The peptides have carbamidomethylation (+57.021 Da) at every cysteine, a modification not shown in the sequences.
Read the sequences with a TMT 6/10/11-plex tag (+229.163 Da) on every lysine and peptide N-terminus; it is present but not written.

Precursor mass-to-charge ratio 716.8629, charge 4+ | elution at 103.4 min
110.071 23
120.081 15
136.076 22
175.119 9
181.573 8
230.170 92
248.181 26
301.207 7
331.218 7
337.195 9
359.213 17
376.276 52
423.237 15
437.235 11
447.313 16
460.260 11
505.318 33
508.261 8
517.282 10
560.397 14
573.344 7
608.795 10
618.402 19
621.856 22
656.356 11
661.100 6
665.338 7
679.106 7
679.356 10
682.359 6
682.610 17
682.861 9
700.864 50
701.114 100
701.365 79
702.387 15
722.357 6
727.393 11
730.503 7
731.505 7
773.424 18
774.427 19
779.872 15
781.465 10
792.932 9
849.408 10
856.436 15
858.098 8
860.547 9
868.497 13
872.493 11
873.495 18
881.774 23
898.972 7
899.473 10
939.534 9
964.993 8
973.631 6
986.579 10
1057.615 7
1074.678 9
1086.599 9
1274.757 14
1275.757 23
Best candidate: ASERAEMM[Oxidation]ELNDRFASYIEK
Estimated confidence: tentative, 60%
Also possible: ASERAEM[Oxidation]MELNDRFASYIEK - tentative, 40%
These differ only in where the modification sits.
Protein match: Glial fibrillary acidic protein (Gfap, P03995)
Location: 64-83
Marked peaks under the best match:
- 376.276: y1
- 505.318: y2
- 618.402: y3
- 781.465: y4
- 868.497: y5
- 939.534: y6
- 1086.599: y7
- 621.856: y8++
- 792.932: y11++
- 301.207: b1
- 517.282: b3
- 337.195: b4++
- 437.235: b6++
- 656.356: b4-NH3
- 727.393: b5-NH3
- 856.436: b6-NH3
- 700.864: prec-CH4SO++++
- 120.081: immonium F
- 136.076: immonium Y
- 230.170: tag ion
- 701.114: prec-CH4SO++++ isotope
- 701.365: prec-CH4SO++++ 2nd isotope
Probable second peptide in the scan: ETLEAVLAK [z=2] - y2 447.313, b2 460.260, y3 560.397, b3 573.344, b4 702.387, y5 730.503, b5 773.424, b6 872.493

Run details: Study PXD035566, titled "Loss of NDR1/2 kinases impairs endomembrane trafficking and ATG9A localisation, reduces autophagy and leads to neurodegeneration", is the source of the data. The sample material stems from Mus musculus. Conditions of this sample: strain: C57BL/6J background; material: hippocampus; time: postnatal day 20; extract: total proteome (phospho-enrichment flow-through), high-pH reversed-phase fraction; tmt mix: 5 control and 5 Ndr1/2 double knockout hippocampi; fraction: high-pH fraction 4. Proteolytic enzyme: trypsin. Fragmentation by HCD; spectra measured on Orbitrap Eclipse.